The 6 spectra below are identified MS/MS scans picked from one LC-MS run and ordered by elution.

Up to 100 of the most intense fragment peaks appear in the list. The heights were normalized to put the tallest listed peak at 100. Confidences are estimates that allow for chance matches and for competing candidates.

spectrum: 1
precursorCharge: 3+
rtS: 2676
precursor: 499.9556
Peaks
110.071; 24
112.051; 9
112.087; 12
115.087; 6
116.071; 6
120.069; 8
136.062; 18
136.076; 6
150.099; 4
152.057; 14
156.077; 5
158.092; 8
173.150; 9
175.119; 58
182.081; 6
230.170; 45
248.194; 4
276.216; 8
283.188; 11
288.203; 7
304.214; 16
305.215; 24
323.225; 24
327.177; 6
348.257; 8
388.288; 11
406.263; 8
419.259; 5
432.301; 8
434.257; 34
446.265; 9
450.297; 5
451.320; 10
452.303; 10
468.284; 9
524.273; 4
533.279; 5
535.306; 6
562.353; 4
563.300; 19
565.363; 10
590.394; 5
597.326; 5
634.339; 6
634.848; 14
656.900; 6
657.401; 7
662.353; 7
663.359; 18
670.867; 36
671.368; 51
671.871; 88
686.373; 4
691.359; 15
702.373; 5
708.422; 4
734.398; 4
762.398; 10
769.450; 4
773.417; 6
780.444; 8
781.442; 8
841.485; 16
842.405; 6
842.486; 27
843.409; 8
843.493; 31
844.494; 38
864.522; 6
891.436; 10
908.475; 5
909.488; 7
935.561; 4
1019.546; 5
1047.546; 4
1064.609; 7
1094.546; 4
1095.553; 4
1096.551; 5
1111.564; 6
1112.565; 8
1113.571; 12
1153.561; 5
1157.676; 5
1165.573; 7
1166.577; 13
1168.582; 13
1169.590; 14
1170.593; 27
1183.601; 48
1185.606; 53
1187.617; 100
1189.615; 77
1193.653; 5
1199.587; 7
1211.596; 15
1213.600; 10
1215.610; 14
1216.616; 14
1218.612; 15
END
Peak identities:
imm(R-NH3): 112.09
y1-NH3: 158.09
y1: 175.12
y2^2: 304.21
intact tag: 305.22
a1: 406.26
b1: 434.26
y5^2: 468.28
a2: 535.31
b2: 563.30
y2-NH3: 590.39
b3: 634.34
y4: 864.52
b5: 891.44
y5: 935.56
y6: 1064.61
Peptide candidates:
- [+304.2071]-EEAEQK[+304.2071]R, 0.85
Error: +0.4 ppm; Intensity explained: 16%; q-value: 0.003; Source protein: Caprin-1 (CAPRIN1, Q14444); Species: Homo sapiens; Measured neutral mass: 1496.845 Da; Order not shown by the fragments: E4-Q5

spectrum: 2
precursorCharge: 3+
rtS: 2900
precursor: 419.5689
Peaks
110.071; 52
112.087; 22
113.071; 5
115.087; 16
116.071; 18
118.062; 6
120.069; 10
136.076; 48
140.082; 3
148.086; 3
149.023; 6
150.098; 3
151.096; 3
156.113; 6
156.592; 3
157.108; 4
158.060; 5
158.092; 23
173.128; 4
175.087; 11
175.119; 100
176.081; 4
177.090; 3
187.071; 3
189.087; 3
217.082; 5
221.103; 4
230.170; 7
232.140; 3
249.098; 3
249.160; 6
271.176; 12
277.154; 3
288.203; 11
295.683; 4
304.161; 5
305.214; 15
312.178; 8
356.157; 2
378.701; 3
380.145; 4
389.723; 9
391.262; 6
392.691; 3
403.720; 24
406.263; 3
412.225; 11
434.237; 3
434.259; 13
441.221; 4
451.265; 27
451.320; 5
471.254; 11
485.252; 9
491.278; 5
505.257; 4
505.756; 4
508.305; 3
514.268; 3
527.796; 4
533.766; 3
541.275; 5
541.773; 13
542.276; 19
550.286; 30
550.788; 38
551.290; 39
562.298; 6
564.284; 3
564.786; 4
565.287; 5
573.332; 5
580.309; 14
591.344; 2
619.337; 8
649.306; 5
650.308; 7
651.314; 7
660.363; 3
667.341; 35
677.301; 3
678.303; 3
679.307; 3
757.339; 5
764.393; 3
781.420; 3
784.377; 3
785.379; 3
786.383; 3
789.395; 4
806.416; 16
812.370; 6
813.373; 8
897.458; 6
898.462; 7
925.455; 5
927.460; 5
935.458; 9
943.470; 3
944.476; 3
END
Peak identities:
imm(R-NH3): 112.09
imm(Y): 136.08
y1-H2O: 157.11
y1-NH3: 158.09
y1: 175.12
y2-NH3: 271.18
y2: 288.20
b2^2: 295.68
intact tag: 305.21
internal SEY: 380.15
b4^2: 403.72
a1: 406.26
y6^2: 412.23
y3-NH3: 434.24
b1: 434.26
y3: 451.27
b5^2: 485.25
y4-H2O: 562.30
b2-NH3: 573.33
y4: 580.31
y5-NH3: 650.31
b3-NH3: 660.36
y5: 667.34
y6-NH3: 806.42
Peptide candidates:
- [+304.2071]-ERSEYLR, 0.99
Error: +0.3 ppm; Intensity explained: 43%; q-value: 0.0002; Source protein: Coiled-coil domain-containing protein 9 (CCDC9, Q9Y3X0); Species: Homo sapiens; Measured neutral mass: 1255.685 Da; Order not shown by the fragments: none

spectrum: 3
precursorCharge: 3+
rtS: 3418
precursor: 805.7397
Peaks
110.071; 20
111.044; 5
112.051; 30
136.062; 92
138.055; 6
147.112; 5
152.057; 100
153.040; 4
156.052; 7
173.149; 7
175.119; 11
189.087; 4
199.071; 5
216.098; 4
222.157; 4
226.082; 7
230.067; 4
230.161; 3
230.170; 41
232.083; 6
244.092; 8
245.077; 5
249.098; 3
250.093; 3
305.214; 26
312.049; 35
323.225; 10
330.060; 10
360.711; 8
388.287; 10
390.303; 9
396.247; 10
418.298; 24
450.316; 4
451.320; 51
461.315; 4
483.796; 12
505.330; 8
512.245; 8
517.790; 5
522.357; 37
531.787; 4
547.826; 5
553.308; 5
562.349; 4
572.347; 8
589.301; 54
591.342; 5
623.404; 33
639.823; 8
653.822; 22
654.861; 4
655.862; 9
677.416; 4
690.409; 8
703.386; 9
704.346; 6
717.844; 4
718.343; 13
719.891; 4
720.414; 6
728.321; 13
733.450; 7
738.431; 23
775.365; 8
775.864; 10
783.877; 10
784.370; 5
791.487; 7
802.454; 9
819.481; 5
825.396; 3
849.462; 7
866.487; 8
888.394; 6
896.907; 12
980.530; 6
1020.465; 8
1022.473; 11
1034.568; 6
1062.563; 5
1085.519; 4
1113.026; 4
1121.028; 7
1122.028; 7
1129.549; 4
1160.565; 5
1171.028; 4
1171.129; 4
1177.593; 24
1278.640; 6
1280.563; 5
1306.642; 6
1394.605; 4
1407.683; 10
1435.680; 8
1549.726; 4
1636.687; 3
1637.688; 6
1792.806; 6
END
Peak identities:
intact tag: 305.21
b3^2: 360.71
y1: 451.32
b1: 461.32
y2-NH3: 505.33
y2: 522.36
b6^2: 531.79
b2-NH3: 572.35
b7^2: 589.30
y3: 623.40
b8^2: 653.82
b3-NH3: 703.39
b9^2: 718.34
b3: 720.41
y4: 738.43
b10^2: 775.37
b10^2+i: 775.86
a4: 791.49
b4-NH3: 802.45
b4: 819.48
y5-NH3: 849.46
y5: 866.49
b12-NH3^2: 888.39
b12^2: 896.91
y6: 980.53
a6: 1034.57
b6: 1062.56
b7-NH3: 1160.57
b7: 1177.59
a8: 1278.64
b8: 1306.64
a9: 1407.68
b9: 1435.68
b10: 1549.73
b12: 1792.81
Peptide candidates:
- [+304.2071]-RQMVNEDEENQDTAK[+304.2071], 0.99
Error: -0.8 ppm; Intensity explained: 40%; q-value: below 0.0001; Source protein: Nexilin (NEXN, Q0ZGT2); Species: Homo sapiens; Measured neutral mass: 2414.197 Da; Order not shown by the fragments: Q2-M3, N5-E6

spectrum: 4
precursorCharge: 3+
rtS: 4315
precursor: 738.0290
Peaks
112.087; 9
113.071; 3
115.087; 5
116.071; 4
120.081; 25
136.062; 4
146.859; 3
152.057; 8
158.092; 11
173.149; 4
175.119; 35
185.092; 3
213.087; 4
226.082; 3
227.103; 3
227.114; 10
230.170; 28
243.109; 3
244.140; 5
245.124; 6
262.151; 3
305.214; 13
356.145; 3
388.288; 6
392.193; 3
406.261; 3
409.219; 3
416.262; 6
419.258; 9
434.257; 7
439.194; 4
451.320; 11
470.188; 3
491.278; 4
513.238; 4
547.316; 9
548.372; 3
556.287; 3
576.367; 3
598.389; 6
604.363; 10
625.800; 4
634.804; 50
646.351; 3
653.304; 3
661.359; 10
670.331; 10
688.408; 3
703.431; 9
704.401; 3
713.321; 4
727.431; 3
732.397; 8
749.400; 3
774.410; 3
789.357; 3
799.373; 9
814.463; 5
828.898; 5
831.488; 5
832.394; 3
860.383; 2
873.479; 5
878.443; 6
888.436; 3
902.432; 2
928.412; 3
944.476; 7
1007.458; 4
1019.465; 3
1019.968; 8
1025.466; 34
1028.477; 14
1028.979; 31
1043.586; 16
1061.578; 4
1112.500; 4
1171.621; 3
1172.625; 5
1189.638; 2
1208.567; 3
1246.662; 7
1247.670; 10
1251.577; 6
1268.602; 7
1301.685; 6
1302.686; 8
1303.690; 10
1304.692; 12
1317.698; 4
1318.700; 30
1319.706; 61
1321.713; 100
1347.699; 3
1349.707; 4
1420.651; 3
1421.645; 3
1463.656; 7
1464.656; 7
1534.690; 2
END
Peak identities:
imm(R-NH3): 112.09
imm(F): 120.08
y1-NH3: 158.09
y1: 175.12
y2-H2O: 244.14
y2-NH3: 245.12
y2: 262.15
intact tag: 305.21
internal PEE: 356.15
y3-NH3: 392.19
y3: 409.22
b1: 419.26
internal PEEN: 470.19
y8^2: 513.24
b2: 547.32
y4: 556.29
y10-H2O^2: 625.80
y10^2: 634.80
y5-NH3: 653.30
b3: 661.36
y5: 670.33
a4: 704.40
b4: 732.40
y6: 799.37
b12^2: 828.90
b13^2: 902.43
y7: 928.41
b6: 944.48
y8-H2O: 1007.46
y8: 1025.47
y10-NH3: 1251.58
y10: 1268.60
y12-NH3: 1463.66
y12-NH3+i: 1464.66
y13-NH3: 1534.69
Peptide candidates:
- [+304.2071]-NQNAPDSRPEENFFSR, 0.99
Error: +1.0 ppm; Intensity explained: 37%; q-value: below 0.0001; Source protein: Regulator of nonsense transcripts 2 (UPF2, Q9HAU5); Species: Homo sapiens; Measured neutral mass: 2211.065 Da; Order not shown by the fragments: P5-D6, S7-R8

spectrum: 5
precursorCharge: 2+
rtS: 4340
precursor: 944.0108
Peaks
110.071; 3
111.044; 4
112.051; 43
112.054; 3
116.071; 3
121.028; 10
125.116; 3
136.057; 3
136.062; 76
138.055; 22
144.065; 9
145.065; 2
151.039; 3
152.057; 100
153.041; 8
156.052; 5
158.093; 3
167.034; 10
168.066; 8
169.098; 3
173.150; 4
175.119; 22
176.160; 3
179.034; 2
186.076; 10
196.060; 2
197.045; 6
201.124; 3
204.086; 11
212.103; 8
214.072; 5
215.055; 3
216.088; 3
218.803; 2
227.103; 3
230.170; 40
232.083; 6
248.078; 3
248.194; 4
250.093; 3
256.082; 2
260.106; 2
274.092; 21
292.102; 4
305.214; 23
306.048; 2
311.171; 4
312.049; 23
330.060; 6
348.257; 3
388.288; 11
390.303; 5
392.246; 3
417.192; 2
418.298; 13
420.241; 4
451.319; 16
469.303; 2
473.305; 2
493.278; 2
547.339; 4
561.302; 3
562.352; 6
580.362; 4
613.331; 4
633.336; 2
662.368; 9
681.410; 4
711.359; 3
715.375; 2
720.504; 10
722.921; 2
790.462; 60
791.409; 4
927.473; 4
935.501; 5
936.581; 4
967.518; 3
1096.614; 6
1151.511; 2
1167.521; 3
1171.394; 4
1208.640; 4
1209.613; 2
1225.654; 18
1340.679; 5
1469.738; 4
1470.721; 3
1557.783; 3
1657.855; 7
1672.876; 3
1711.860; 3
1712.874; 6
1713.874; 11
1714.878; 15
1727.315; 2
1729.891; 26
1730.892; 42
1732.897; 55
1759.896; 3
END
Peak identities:
y1-NH3: 158.09
y1: 175.12
intact tag: 305.21
a1: 390.30
b1: 418.30
b2: 547.34
y7^2: 613.33
b3: 662.37
y3: 720.50
b4: 791.41
prec-NH3^2: 935.50
y5: 936.58
y6: 1096.61
b7: 1167.52
y7: 1225.65
y8: 1340.68
Peptide candidates:
- [+304.2071]-LEDEC[+57.0215]SELK[+304.2071]R, 0.90
Error: +0.3 ppm; Intensity explained: 14%; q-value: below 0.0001; Source protein: Myosin-7 (MYH7, P12883); Species: Homo sapiens; Measured neutral mass: 1886.007 Da; Order not shown by the fragments: S6-E7, L8-K9

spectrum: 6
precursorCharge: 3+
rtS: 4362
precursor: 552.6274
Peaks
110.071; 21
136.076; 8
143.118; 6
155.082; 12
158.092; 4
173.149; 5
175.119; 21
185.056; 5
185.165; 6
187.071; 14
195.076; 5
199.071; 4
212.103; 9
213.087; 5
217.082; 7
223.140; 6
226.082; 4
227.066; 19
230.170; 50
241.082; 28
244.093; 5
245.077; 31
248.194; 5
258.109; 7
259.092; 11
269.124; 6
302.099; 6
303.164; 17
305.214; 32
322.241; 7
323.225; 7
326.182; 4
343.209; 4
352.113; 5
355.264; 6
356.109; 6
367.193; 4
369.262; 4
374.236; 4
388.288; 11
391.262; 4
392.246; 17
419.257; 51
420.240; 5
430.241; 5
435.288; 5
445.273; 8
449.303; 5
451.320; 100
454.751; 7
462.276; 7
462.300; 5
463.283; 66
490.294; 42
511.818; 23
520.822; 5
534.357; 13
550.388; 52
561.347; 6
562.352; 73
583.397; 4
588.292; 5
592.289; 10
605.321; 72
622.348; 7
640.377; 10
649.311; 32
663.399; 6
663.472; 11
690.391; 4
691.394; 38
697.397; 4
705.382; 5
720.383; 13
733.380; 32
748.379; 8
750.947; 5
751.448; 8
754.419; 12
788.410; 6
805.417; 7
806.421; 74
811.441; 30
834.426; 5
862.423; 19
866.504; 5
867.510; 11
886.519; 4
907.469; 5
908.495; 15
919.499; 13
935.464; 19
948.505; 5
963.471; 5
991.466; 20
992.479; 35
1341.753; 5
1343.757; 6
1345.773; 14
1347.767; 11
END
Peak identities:
y1-NH3: 158.09
y1: 175.12
intact tag: 305.21
y3-NH3: 326.18
y3: 343.21
a1: 392.25
b1: 420.24
y4: 430.24
y10^2: 454.75
b3: 592.29
y6: 640.38
b4: 649.31
y7: 697.40
a5: 720.38
b5: 748.38
y8: 754.42
y9: 811.44
y10: 908.50
Peptide candidates:
- [+304.2071]-DGDGVPGGGPLSPAR, 0.90
Error: +0.3 ppm; Intensity explained: 15%; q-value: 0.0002; Source protein: Rho guanine nucleotide exchange factor 1 (ARHGEF1, Q92888); Species: Homo sapiens; Measured neutral mass: 1654.860 Da; Order not shown by the fragments: G2-D3, P10-L11, P13-A14
Probably mixed in: [+304.2071]-NADQEELVK[+304.2071] [z=3] - y1 451.32, b2 490.29, y2 550.39, b3 605.32, y3 663.47, b4 733.38, b5 862.42, b6 991.47

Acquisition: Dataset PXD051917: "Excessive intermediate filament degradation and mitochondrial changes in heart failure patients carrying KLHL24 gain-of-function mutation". The material is from Homo sapiens. The study asks how a gain-of-function mutation in the ubiquitin ligase adaptor KLHL24 causes heart failure. It compares patient-derived induced pluripotent stem cell cardiomyocytes carrying the mutation with gene-repaired isogenic controls by TMT proteomics, and patient left ventricle tissue with control tissue by label-free proteomics. Cardiomyocytes were lysed in SDS, reduced, alkylated, digested with trypsin, labelled with TMTpro, pooled and split into 20 high-pH fractions. FFPE heart tissue was digested label-free. Both were run on nanoLC C18 with Orbitrap Exploris 480 DDA. Proteolysis was carried out with trypsin. The spectra come from Orbitrap Exploris 480, and fragmentation was by HCD.